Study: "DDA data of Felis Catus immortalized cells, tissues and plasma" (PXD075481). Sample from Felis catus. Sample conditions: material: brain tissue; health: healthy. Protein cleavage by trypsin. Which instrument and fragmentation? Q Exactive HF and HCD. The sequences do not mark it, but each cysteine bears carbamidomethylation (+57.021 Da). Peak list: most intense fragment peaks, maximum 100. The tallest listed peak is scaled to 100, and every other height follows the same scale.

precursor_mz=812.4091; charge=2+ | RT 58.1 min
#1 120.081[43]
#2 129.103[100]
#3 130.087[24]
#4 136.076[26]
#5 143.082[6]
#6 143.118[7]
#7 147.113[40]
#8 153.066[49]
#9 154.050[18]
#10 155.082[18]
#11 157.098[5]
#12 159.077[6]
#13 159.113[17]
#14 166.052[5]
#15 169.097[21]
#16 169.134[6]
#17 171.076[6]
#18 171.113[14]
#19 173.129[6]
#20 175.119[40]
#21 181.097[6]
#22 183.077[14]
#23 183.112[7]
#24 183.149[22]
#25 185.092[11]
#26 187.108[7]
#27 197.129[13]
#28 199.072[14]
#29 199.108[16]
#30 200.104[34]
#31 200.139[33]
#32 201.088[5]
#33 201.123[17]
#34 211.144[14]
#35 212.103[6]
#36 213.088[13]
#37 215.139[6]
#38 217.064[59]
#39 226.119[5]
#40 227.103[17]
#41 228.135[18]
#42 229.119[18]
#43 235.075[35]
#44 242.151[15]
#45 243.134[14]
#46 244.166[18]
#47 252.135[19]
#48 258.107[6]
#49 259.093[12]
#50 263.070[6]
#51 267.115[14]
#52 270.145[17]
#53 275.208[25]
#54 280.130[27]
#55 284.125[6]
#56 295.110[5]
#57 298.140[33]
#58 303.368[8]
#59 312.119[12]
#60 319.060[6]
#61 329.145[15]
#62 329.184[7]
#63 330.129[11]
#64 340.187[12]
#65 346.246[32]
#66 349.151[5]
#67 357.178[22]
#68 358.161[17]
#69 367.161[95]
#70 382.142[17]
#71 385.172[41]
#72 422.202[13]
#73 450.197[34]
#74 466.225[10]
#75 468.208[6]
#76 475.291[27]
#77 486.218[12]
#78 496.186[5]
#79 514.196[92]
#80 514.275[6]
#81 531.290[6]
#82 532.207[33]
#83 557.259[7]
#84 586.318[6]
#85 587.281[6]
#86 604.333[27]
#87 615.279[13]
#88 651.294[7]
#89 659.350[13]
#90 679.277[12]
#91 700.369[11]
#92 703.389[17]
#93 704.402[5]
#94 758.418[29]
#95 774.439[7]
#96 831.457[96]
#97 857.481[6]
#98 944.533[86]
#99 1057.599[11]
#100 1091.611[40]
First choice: QSVSMFLGAVEEAKK - 90%
Modified residues: none; Calculated mass: 1622.8338 Da; Mass error: -18.6 ppm; Intensity explained: 38%; Bonds covered: 10 of 14; Organism: Felis catus
Peak identities: y1 +K = 147.113; y2 +K = 275.208; y3 +A = 346.246; y4 +E = 475.291; y5 +E = 604.333; y6 +V = 703.389; y7 +A = 774.439; y8 +G = 831.457; y9 +L = 944.533; y10 +F = 1091.611; y1-H2O = 129.103; y1-NH3 = 130.087; y5-H2O = 586.318; b2-NH3 = 199.072; b3-NH3 = 298.140; b4-NH3 = 385.172; int GAV = 228.135; int LGA = 242.151; int EEA-H2O = 312.119; int EAK = 329.184; int EEA = 330.129; int GAVE = 357.178; int VEE = 358.161; immonium F = 120.081